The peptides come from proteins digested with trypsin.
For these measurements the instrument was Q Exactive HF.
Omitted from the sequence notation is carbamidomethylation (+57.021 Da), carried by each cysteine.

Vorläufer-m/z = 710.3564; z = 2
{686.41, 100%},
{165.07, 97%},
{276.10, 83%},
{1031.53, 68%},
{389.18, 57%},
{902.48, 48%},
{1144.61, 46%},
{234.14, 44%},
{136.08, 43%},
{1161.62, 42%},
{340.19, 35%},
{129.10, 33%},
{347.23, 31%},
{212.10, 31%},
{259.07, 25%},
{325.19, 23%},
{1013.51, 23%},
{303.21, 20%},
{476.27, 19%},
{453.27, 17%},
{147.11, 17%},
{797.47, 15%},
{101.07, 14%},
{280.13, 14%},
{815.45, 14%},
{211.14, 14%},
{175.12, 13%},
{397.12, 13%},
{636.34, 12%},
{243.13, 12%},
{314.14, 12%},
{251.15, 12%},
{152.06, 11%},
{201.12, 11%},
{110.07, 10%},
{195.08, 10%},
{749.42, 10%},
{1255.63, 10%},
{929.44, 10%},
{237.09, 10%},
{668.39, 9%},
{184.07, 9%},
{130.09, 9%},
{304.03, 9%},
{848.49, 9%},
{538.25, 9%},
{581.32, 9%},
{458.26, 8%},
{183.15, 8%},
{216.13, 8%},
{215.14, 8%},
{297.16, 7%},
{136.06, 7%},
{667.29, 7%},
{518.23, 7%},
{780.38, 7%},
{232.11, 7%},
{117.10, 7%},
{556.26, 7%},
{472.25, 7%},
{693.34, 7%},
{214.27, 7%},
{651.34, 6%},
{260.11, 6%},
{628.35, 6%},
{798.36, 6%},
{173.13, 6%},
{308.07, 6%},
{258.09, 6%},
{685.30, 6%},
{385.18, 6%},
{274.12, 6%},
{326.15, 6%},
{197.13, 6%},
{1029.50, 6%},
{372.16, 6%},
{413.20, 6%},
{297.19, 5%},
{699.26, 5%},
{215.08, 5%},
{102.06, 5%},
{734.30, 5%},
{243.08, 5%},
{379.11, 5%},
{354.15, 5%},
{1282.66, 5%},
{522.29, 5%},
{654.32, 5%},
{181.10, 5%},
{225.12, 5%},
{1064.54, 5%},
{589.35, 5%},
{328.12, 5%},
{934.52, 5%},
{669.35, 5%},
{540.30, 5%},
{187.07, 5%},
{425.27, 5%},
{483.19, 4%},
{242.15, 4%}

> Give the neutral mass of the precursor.
Using (m/z − 1.00728) × 2, the mass is 1418.698 Da.

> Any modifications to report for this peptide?
Yes, it carries oxidation on M1.

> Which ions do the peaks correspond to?
ion	m/z
y1	147.11
y2	234.14
y3	347.23
y4	476.27
y5	589.35
y6	686.41
y7	815.45
y8	902.48
y9	1031.53
y10	1144.61
b2	276.10
b3	389.18
b4	518.23
b6	734.30
y1-H2O	129.10
y1-NH3	130.09
y2-H2O	216.13
y4-H2O	458.26
y6-H2O	668.39
y9-H2O	1013.51
y11-NH3	1255.63
b2-CH4SO	212.10
b2-H2O	258.09
b2-NH3	259.07
b3-CH4SO	325.19
b3-NH3	372.16
LS-CO internal	173.13
PL-CO internal	183.15
LS internal	201.12
PL internal	211.14
IE-CO internal	215.14
IE-H2O internal	225.12
QI internal	242.15
IE internal	243.13
EPL internal	340.19
PLEL internal	453.27
Imm-Q	101.07
Imm-E	102.06

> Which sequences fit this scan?
- M(+15.99)QIESEPLELSK, probability 0.99

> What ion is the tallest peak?
For m/z 686.41, the assignment is y6: the last 6 residues (PLELSK), charge 1+.